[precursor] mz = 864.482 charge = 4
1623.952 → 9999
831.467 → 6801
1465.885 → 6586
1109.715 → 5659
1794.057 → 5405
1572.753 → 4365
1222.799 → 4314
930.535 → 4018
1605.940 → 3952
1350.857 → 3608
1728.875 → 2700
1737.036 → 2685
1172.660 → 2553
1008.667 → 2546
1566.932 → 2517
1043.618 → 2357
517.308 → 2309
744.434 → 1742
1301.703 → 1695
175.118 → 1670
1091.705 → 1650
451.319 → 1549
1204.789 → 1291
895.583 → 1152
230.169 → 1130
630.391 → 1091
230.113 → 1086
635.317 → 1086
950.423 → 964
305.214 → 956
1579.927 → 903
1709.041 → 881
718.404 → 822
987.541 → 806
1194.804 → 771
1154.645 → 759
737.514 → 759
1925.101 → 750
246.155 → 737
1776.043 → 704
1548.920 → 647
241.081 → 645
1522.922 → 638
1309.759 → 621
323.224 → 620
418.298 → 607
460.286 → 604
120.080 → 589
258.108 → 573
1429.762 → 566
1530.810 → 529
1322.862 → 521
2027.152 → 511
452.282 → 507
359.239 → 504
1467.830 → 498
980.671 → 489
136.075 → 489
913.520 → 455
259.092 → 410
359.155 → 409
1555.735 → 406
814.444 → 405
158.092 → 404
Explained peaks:
1623.95	b10
831.47	y8
1465.89	b8
1109.72	b5
1794.06	b12
1222.80	b6
930.54	y9
1605.94	b10-H2O
1350.86	b7
1737.04	b11
1172.66	y11
1008.67	b4
1566.93	b9
1043.62	y10
517.31	y5
744.43	y7
1301.70	y12
175.12	y1
1091.71	b5-H2O
1204.79	b6-H2O
895.58	b3
630.39	y6
230.11	int(TQ)
305.21	tag ion
1709.04	a11
1194.80	a6
1154.65	y11-H2O
737.51	b1
1925.10	b13
246.16	y2
1776.04	b12-H2O
1548.92	b9-H2O
241.08	int(EE-H2O)
460.29	y4
258.11	int(QE)
1429.76	y13
1530.81	y14
1322.86	a7
359.24	y3
980.67	a4
259.09	int(EE)
359.16	int(TQE)
814.44	y8-NH3
158.09	y1-NH3
Assignment: (tmtpro)-K(tmtpro)GTITIQDTGIGMTQEELVSNLGTIAR (prob. 99%)
Modified residues: a TMTpro tag on the N-terminus and a TMTpro tag on K1
Chemical formula: C136[13C]14H258N36[15N]4O49S
Calculated mass: 3453.8998 Da
Explained intensity: 82%
Protein's organism: Mus musculus
Neutral mass: 3453.899 Da
Residues the ladder does not order: G2-T3

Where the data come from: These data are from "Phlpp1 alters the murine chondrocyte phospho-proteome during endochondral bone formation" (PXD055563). Taxon: Mus musculus. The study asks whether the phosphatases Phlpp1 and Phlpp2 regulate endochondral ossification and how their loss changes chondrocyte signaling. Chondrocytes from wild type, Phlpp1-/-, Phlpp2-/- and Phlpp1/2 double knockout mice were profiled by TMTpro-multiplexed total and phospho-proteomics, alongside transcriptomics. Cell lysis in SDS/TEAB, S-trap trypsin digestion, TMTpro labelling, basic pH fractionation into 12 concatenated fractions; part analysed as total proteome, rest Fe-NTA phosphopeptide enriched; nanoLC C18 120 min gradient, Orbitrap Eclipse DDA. Conditions of this sample: material: chondrocytes; extract: total protein (unenriched); fraction: 10. For digestion, trypsin was used.